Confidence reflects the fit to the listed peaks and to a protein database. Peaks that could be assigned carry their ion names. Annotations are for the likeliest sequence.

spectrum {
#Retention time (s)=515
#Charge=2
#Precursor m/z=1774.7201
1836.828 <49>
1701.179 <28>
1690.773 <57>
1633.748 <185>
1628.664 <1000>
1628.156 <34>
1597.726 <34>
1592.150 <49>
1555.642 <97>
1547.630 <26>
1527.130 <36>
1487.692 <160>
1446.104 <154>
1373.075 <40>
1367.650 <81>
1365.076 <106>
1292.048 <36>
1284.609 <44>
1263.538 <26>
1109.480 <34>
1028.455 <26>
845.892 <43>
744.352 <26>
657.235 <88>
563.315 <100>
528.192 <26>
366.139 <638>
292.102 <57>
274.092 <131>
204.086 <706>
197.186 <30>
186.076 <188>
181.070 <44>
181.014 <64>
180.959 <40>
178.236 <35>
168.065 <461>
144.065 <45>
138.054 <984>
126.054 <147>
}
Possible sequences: not identified
Measured neutral mass: 3547.426 Da

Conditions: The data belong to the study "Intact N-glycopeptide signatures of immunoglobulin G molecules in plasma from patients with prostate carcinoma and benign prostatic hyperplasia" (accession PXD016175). The sample analysed here came from Homo sapiens. Proteolysis: trypsin. Run on Orbitrap Fusion Lumos, fragmented with HCD.